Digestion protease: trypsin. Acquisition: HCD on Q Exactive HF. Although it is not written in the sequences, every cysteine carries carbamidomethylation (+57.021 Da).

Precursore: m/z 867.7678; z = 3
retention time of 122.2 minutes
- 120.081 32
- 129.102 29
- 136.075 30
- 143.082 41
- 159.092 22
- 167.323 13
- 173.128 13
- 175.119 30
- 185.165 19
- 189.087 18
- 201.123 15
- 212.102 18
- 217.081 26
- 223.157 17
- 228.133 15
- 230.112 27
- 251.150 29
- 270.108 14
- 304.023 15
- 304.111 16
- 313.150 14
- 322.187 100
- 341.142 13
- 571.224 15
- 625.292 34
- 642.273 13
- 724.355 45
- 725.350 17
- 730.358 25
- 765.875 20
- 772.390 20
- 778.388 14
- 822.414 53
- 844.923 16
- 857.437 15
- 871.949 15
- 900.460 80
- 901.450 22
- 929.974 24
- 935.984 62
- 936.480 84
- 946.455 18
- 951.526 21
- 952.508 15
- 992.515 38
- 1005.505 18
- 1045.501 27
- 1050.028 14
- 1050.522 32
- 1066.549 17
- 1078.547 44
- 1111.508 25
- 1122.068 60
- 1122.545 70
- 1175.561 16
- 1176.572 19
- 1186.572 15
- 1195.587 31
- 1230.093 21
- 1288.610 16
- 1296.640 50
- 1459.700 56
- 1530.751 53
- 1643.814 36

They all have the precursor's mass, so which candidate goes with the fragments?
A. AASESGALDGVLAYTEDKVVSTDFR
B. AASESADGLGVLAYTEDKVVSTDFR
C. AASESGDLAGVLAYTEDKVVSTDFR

AASESGDLAGVLAYTEDKVVSTDFR, labeled C. Matches among the b and y ions: 24 for A, 23 for B and 26 for C.

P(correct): 0.90
Peaks accounted for: 175.12 = y1 +R, 322.19 = y2 +F, 625.29 = y5 +STD, 313.15 = y5++, 724.36 = y6 +V, 951.53 = y8 +KV, 1066.55 = y9 +D, 1195.59 = y10 +E, 1296.64 = y11 +T, 1459.70 = y12 +Y, 730.36 = y12++, 1530.75 = y13 +A, 765.88 = y13++, 1643.81 = y14 +L, 822.41 = y14++, 871.95 = y15++ +V, 900.46 = y16++ +G, 935.98 = y17++ +A, 992.52 = y18++ +L, 1050.03 = y19++ +D, 1078.55 = y20++ +G, 1122.07 = y21++ +S, 1186.57 = y22++ +E, 1230.09 = y23++ +S, 143.08 = b2 +AA, 230.11 = b3 +S, 212.10 = b3-H2O, 341.14 = b4-H2O, 189.09 = internal ST, 217.08 = internal SE, 228.13 = internal AGV, 304.11 = internal SES, 120.08 = imm F, 136.08 = imm Y, 936.48 = y17++ 13C, 1050.52 = y19++ 13C